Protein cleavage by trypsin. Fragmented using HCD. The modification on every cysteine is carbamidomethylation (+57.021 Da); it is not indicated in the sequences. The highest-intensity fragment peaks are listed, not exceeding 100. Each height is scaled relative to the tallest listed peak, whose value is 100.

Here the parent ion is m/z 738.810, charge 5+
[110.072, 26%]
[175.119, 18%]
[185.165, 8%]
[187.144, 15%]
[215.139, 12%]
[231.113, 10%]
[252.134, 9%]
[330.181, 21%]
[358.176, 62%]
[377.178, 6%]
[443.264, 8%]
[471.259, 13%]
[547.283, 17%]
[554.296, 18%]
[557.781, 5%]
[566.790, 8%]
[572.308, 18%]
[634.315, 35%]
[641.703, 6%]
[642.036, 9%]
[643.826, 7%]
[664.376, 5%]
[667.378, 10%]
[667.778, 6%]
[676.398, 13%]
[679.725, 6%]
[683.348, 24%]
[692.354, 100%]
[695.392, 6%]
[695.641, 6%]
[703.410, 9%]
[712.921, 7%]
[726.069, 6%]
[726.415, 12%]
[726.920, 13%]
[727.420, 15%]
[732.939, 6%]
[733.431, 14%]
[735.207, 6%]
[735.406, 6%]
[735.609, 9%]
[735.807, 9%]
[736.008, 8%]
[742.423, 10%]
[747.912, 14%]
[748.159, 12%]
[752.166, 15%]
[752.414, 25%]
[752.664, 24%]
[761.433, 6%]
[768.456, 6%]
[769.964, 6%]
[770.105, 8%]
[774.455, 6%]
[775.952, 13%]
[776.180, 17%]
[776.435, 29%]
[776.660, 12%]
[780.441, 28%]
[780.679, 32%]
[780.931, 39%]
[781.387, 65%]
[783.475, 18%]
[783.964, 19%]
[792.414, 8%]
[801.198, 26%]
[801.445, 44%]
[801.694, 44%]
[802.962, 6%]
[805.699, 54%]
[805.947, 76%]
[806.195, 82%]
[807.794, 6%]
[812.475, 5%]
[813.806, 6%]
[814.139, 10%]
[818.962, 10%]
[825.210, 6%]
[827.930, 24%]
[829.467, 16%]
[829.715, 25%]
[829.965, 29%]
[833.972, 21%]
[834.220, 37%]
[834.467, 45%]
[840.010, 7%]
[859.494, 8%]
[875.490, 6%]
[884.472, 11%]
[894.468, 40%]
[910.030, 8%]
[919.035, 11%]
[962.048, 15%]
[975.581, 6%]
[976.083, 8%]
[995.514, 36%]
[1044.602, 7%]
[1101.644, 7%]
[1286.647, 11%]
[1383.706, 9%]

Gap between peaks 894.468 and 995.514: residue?
The observed gap, 101.046, agrees with the residue mass of threonine (T), 101.048.

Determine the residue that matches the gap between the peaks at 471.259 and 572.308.
The difference is 101.049, which corresponds to threonine (T), residue mass 101.048.

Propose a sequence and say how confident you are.
[-17.0265]-QFVLTLSELKRLFNLHLASLPPGHTLFSGISDR (confidence 99%)

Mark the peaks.
110.072 (H immonium); 175.119 (y1); 231.113 (a2); 252.134 (PPG internal); 330.181 (a3); 358.176 (b3); 377.178 (y3); 443.264 (a4); 471.259 (b4); 547.283 (y5); 554.296 (b5-H2O); 557.781 (y10-H2O++); 566.790 (y10++); 572.308 (b5); 634.315 (y6); 641.703 (b16+++); 642.036 (b16+++ M+1); 643.826 (y12++); 667.378 (b6-H2O); 683.348 (y13-H2O++); 692.354 (y13++); 735.207 (precursor-H2O^5); 735.406 (precursor-NH3^5); 735.609 (precursor-NH3^5 M+1); 735.807 (precursor-NH3^5 M+2); 736.008 (precursor-NH3^5 M+3); 781.387 (y7); 792.414 (y15++); 827.930 (y16++); 884.472 (y17++); 894.468 (y8); 962.048 (b16++); 995.514 (y9); 1286.647 (y12); 1383.706 (y13)

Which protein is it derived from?
DNA-directed RNA polymerase III subunit RPC5 (POLR3E, Q9NVU0), residues 573 to 605.

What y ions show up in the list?
y1, y3, y5, y6, y7, y8, y9, y10, y12, y13, y15, y16 and y17.